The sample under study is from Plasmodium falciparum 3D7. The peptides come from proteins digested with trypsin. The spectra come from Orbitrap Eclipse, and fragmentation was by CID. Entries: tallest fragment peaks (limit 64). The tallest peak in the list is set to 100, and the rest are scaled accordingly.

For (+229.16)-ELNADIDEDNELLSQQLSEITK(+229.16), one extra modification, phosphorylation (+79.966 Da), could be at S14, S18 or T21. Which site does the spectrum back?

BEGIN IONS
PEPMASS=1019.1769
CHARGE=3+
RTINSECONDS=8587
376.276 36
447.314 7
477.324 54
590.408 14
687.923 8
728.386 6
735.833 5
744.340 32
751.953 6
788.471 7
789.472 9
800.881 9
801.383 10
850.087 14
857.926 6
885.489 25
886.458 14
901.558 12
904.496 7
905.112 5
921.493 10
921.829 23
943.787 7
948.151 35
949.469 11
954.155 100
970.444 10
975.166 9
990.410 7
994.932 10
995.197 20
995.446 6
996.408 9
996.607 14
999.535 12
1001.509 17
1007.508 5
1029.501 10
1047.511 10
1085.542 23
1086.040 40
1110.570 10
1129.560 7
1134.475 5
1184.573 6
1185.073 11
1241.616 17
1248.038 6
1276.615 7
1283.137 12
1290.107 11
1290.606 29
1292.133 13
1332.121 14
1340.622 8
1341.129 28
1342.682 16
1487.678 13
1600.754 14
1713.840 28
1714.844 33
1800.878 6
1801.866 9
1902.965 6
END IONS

Supporting ion data: y2 at 477.324 and y3 at 590.408. Fit: S18, not T21. The site that agrees with y5 at 886.458, y6 at 999.535 and b14 at 1800.878 is S18 and not S14. It sits on S18: (+229.16)-ELNADIDEDNELLSQQLS(+79.97)EITK(+229.16).

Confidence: near certain, 99%
Labelled peaks: 376.276 [y1], 477.324 [y2], 590.408 [y3], 728.386 [y10^2], 788.471 [y5-H3PO4], 885.489 [b6], 886.458 [y5], 901.558 [y6-H3PO4], 999.535 [y6], 1110.570 [y7-NH3], 1129.560 [b8], 1340.622 [b10-H2O], 1342.682 [y9], 1487.678 [b11], 1600.754 [b12], 1713.840 [b13], 1714.844 [b13 isotope], 1800.878 [b14]